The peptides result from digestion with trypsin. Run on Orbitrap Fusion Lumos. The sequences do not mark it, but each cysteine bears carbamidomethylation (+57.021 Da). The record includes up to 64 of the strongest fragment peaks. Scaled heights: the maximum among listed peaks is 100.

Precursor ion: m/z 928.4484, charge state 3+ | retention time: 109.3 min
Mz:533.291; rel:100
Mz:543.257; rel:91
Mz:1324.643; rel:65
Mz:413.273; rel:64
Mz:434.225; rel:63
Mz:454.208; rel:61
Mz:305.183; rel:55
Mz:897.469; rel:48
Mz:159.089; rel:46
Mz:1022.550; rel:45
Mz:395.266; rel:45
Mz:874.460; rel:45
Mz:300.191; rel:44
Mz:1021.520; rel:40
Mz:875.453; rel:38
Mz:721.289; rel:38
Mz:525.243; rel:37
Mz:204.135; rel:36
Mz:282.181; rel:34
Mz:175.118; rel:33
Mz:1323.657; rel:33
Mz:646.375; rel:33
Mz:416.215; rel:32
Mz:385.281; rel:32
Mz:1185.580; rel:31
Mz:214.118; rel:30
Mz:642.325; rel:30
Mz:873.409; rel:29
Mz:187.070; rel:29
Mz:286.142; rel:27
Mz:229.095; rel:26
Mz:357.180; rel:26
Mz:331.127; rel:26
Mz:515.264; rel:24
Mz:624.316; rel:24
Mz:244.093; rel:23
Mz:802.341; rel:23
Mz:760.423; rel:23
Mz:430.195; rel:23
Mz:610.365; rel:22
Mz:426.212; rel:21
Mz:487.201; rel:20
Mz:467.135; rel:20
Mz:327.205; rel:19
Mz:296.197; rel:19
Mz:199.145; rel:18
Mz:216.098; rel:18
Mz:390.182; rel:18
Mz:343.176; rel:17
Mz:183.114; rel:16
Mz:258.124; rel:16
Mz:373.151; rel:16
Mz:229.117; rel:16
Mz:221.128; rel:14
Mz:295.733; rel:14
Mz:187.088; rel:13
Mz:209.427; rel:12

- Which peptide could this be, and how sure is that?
  EGVWAVSDQFNQVSSQFNNIVETGK
Certainty: secure
Alternatives: n/a

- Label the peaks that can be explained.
  159.089: imm(W), 187.070: b2, 204.135: y2, 216.098: internal-SQ, 229.095: internal-NN, 229.117: internal-VE, 244.093: internal-DQ, 258.124: internal-WA, 286.142: b3, 305.183: y3, 327.205: internal-NIV, 331.127: internal-SDQ, 343.176: internal-GVW, 416.215: y4-H2O, 430.195: internal-VSDQ, 434.225: y4, 454.208: b4-H2O, 515.264: a5, 525.243: b5-H2O, 533.291: y5, 543.257: b5, 624.316: b6-H2O, 642.325: b6, 646.375: y6, 760.423: y7, 874.460: y8, 1021.520: y9, 1323.657: y12

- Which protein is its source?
  MICOS complex subunit (g.16531, A0A1B6H1I0, Cuerna arida), residues 78 to 102; the same sequence is also encoded elsewhere (other genes: 1).

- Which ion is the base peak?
  At m/z 533.291 the ion is y5, which denotes the last 5 residues (VETGK), charge 1+.

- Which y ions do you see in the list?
  y2, y3, y4, y5, y6, y7, y8, y9 and y12.

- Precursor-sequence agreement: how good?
  Taking 928.4472 as the calculated m/z, the error equals +1.3 ppm.